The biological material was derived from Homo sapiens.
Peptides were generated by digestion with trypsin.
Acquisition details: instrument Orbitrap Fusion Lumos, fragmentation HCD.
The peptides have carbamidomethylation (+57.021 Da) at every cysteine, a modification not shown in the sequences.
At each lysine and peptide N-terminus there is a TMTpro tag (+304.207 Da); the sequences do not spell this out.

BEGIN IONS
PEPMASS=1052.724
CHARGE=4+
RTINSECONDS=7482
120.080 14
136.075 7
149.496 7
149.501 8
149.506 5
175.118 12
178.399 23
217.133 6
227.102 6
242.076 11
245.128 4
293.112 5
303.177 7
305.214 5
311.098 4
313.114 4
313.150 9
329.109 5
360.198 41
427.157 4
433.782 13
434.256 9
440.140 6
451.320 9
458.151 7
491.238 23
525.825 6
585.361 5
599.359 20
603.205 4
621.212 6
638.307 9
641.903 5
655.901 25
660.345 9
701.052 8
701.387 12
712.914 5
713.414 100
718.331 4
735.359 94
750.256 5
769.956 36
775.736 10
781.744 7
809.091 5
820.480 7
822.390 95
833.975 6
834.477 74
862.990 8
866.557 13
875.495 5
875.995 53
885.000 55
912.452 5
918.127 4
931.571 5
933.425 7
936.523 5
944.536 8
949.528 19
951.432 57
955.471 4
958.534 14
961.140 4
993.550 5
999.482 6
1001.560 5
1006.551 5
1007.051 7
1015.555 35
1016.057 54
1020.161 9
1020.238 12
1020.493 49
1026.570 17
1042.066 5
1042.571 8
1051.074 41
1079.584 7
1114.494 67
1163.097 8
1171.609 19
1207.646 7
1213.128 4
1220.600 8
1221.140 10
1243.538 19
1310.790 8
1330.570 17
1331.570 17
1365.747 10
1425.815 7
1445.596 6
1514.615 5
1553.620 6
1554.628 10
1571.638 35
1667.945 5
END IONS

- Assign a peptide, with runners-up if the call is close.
  #1 EKPSFIDLETFNAGS[Phospho]DVGS[Phospho]DSEYESPFMGGAR (probable, 95%)

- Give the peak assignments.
  imm F (120.080); imm Y (136.075); y1 (175.118); PF-CO internal (217.133); PF internal (245.128); EY internal (293.112); y3 (303.177); whole tag (305.214); y4 (360.198); b2++ (433.782); b1 (434.256); y5 (491.238); b4++ (525.825); b5++ (599.359); y6 (638.307); b6++ (655.901); b7++ (713.414); y7-NH3 (718.331); y7 (735.359); b8++ (769.956); y8 (822.390); b9++ (834.477); b2 (866.557); b10-H2O++ (875.995); b10++ (885.000); y9-H2O (933.425); b11-H2O++ (949.528); y9 (951.432); b11++ (958.534); b12-H2O++ (1006.551); b12-NH3++ (1007.051); b12++ (1015.555); b12++ isotope (1016.057); b13-H2O++ (1042.066); b13-NH3++ (1042.571); b13++ (1051.074); b14++ (1079.584); y10 (1114.494); b16-H3PO4++ (1171.609); b16++ (1220.600); b17-H3PO4++ (1221.140); y11 (1243.538); b6 (1310.790); y12 (1330.570); y12 isotope (1331.570); b7 (1425.815); y13 (1445.596); y14-H3PO4 (1514.615); y15-H3PO4 (1571.638); b9 (1667.945)